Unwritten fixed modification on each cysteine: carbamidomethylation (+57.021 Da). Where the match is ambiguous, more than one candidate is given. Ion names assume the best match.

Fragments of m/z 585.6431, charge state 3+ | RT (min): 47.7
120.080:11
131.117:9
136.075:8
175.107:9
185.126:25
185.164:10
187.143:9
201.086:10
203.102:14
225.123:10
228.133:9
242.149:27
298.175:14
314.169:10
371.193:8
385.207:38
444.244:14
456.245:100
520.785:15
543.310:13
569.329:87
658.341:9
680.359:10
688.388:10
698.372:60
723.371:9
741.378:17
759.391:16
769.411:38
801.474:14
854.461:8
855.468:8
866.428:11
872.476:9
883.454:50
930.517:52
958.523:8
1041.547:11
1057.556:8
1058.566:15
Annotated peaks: 185.126: y1 | 314.169: y2 | 385.207: y3 | 456.245: y4 | 569.329: y5 | 698.372: y6 | 769.411: y7 | 883.454: y8 | 203.102: b2 | 444.244: b4 | 543.310: b5 | 658.341: b6 | 759.391: b7 | 872.476: b8 | 1057.556: b10 | 680.359: y6-H2O | 866.428: y8-NH3 | 298.175: b3-H2O | 741.378: b7-H2O | 854.461: b8-H2O | 175.107: a2 | 201.086: int. AE | 228.133: int. QV | 242.149: int. LQ | 855.468: b8-H2O iso1
Proposed peptide: TTLQVDTLNAELAAER[+10.0083]
Assignment confidence: near certain, 99%
Modified residues: a heavy SILAC label on R16; Calculated monoisotopic mass: 1753.9086 Da; Error: -0.6 ppm; Matched intensity: 76%; Organism: Homo sapiens

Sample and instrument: The sample comes from Homo sapiens. Recorded for this sample: strain: PC-3; material: cells; extract: streptavidin pull-down of APEX-biotinylated proteins; silac mix: light empty-vector APEX control and heavy APEX-G3BP1. Digestion protease: trypsin. MS instrument: Orbitrap Fusion Lumos | fragmentation: HCD.